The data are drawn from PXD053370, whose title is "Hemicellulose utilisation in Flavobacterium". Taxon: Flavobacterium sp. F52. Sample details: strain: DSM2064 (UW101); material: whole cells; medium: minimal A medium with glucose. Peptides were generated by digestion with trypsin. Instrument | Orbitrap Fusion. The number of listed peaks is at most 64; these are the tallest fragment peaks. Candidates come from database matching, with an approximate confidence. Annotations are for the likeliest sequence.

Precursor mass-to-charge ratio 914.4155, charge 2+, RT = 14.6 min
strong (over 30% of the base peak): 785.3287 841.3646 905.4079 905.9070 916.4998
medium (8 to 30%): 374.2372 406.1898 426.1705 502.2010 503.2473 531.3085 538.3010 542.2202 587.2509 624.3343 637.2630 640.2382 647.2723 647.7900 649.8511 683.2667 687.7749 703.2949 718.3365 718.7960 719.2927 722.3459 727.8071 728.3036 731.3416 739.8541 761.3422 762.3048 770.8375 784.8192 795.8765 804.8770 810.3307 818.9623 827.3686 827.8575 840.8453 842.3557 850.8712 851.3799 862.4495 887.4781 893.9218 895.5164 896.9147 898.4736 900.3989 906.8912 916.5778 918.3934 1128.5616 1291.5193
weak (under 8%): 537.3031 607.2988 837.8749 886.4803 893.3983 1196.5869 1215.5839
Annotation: 374.2372 y3 +NIK, 537.3031 y4 +Y, 624.3343 y5 +S, 862.4495 y7 +TH, 739.8541 y12++, 1291.5193 b11, 727.8071 b12++ +Y, 784.8192 b13++ +N, 841.3646 b14++ +I, 607.2988 y5-NH3, 1196.5869 y10-H2O, 731.3416 y12-NH3++, 795.8765 y13-NH3++, 683.2667 b6-H2O, 637.2630 b11-H2O++, 718.7960 b12-H2O++, 719.2927 b12-NH3++, 905.4079 precursor-H2O++, 905.9070 precursor-NH3++, 502.2010 int HSYN, 728.3036 b12++ isotope
Interpretation: YGETYSHQTHSYNIK (confident)
Intensity explained: 44%; Order not fixed by the main ion series: Y1-E3, T4-Q8, T9-H10